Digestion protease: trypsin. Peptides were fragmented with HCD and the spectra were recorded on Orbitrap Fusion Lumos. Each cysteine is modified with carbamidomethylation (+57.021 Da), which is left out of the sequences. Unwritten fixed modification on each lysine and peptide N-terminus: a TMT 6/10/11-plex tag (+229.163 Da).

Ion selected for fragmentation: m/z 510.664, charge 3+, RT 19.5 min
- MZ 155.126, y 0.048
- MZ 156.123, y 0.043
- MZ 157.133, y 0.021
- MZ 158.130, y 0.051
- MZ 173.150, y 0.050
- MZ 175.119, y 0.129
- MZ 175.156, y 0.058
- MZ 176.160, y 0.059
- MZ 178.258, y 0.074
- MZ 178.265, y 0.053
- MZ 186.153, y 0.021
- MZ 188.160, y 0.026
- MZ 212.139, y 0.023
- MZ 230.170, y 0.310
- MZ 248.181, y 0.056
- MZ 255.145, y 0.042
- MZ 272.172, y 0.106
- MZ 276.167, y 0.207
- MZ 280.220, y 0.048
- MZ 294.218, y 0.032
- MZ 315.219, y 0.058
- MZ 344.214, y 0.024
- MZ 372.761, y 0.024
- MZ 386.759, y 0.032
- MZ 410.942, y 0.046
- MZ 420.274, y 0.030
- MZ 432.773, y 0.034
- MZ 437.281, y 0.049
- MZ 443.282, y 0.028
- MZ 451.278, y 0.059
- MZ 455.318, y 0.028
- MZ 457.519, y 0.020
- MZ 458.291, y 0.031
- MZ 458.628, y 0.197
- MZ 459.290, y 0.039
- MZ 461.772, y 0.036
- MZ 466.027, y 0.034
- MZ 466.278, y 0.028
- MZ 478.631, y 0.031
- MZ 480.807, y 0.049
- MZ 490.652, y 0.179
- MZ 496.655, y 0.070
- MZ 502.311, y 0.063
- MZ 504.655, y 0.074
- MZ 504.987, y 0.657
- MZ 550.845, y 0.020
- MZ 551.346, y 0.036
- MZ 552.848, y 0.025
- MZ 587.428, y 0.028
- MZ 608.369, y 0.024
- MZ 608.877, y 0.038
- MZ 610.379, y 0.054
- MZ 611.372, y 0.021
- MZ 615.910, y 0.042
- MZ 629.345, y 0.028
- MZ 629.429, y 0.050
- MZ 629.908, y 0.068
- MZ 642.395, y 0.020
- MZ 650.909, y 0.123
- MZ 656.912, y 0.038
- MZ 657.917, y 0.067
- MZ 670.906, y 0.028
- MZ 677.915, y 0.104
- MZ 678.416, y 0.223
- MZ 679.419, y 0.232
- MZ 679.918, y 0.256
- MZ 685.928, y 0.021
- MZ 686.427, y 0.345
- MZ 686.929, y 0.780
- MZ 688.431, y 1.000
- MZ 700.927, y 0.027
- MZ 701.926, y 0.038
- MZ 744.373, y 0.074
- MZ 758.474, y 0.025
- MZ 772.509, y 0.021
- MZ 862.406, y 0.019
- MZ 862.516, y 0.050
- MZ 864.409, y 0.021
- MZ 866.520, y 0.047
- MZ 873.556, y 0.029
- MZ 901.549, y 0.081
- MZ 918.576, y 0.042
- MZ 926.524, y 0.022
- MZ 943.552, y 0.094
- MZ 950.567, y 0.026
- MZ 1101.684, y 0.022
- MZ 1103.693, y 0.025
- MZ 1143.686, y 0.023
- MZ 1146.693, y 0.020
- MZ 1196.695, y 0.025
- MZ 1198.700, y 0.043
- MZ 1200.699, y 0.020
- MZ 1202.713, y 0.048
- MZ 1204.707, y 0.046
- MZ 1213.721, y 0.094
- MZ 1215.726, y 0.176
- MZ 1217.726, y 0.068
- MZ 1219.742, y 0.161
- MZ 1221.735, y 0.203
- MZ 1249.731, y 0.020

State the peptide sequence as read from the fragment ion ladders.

The precursor is at m/z 510.664, its charge is 3+, and its neutral mass is 1528.970 Da.

y ladder, starting at 19.018 for water plus a proton, read from the C-terminus:
y1 175.119: +156.101 = R
y2 272.172: +97.053 = P
y3 629.429: +357.257 = K(+229.16)
y4 758.474: +129.045 = E
y6 943.552: +185.078 = possibly A + N, or G + Q
Delta (MH+ - last y): 586.43 = K(+229.16) with the terminal +229.16

b fragments, read from the N-terminus, starting with one proton (1.007):
b1 587.428: +586.421 = K(+229.16) with the terminal +229.16
b3 772.509: +185.081 = possibly A + N, or G + Q
b4 901.549: +129.040 = E
Spacing between the final b ion and MH+ minus water: 610.42 = residues left unassigned

Together the steps give K(185.081 Da)EKPR, with each open stretch written as its mass.

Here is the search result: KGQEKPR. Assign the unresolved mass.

- GQ: calculated 185.080, observed 185.081
Total: 1528.966 Da calculated, 1528.970 Da from the precursor.

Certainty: very strong
Explained peaks:
y1	175.119
tag ion	230.170
y2-NH3	255.145
y2	272.172
b1++	294.218
y3++	315.219
b3++	386.759
b4++	451.278
precursor-H2O+++	504.655
precursor-NH3+++	504.987
b1	587.428
y3	629.429
b5++	629.908
y4	758.474
b3	772.509
a4	873.556
b4	901.549
y6-NH3	926.524
y6	943.552